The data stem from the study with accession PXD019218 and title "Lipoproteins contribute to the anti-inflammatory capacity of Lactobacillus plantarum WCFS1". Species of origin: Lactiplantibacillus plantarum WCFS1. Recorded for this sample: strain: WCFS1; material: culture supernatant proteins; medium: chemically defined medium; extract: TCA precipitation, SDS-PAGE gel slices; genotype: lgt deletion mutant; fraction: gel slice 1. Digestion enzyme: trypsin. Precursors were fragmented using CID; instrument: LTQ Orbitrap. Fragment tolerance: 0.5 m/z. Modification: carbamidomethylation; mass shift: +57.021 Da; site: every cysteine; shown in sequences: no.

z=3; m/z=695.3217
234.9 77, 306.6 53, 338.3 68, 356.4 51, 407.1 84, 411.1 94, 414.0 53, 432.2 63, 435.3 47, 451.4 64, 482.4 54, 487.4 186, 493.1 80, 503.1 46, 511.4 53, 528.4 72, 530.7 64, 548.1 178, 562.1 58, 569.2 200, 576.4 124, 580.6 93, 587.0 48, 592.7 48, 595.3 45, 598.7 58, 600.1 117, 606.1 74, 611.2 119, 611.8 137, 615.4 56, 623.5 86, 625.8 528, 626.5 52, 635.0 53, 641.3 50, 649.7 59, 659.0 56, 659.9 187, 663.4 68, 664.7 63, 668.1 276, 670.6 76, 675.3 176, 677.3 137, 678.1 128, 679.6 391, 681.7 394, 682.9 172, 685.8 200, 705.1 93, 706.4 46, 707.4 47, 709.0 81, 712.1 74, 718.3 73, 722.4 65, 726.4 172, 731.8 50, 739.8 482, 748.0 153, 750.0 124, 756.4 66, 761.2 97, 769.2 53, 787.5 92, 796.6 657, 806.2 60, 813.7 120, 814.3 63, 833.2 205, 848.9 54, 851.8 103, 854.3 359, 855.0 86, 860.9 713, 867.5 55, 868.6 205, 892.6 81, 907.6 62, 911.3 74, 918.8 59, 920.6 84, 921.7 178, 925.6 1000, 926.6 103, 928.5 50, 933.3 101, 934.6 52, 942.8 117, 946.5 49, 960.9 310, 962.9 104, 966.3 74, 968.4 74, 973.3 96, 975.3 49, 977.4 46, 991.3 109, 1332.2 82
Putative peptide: YAEELVENYWNTHSNSK (confidence 99%)
Formula: C92H130N24O32 | Calculated monoisotopic mass: 2082.9283 Da | Bond coverage: 10 of 16 | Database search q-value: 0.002 | Protein's organism: Lactiplantibacillus plantarum | Precursor neutral mass: 2082.943 Da | Residues the ladder does not order: V6-E7, W10-N11, T12-H13, S14-K17
Peak assignments: y15 2+ (925.6); y14 2+ (860.9); y13 2+ (796.6); y10 2+ (625.8); y12 2+ (739.8); y16 2+ (960.9); y9 2+ (569.2); y8 2+ (487.4); b12-H2O 2+ (748.0); a6 (677.3); y8 (973.3); y7 or y13-H2O 2+ (787.5); b4 (493.1); y4 (435.3); b11 2+ (706.4)